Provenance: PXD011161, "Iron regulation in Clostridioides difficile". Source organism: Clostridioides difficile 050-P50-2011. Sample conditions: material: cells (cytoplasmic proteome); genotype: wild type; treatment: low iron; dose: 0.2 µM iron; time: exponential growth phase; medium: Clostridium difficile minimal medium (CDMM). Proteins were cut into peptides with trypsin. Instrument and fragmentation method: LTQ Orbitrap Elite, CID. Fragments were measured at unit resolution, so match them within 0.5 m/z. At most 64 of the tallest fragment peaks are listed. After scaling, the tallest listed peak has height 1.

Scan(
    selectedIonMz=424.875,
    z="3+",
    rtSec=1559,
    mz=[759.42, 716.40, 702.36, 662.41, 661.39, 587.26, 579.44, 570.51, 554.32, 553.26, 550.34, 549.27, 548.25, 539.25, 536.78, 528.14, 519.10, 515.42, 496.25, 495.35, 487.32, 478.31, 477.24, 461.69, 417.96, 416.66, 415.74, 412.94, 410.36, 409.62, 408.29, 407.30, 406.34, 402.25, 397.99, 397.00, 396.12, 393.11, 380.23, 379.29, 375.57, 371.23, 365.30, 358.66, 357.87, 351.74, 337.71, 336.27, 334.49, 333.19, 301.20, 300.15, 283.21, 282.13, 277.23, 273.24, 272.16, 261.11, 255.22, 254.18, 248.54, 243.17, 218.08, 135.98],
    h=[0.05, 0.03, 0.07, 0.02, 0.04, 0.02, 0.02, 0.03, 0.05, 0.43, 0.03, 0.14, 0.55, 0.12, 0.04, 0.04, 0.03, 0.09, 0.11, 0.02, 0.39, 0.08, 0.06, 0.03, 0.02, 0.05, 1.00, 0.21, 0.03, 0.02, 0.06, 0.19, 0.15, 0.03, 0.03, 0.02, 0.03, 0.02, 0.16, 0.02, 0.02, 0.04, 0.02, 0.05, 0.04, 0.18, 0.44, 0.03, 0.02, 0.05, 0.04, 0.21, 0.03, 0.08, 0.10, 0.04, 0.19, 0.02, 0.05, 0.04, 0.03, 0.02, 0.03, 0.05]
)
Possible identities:
#1 EAVKEYGYDAK (confidence 99%)
PTMs: none
Elemental formula: C57H85N13O20
Matched intensity: 35%
Cleavages seen: 7 of 10
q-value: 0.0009
Neutral mass: 1271.603 Da
Marked peaks:
mz,ion
135.98,immonium Y
218.08,y2
272.16,a3
277.23,y5++
282.13,b3-H2O
300.15,b3
333.19,y3
351.74,b6-H2O++
380.23,b7-H2O++
487.32,y8++
496.25,y4
536.78,y9++
539.25,b5-H2O
553.26,y5
554.32,y5 iso1
716.40,y6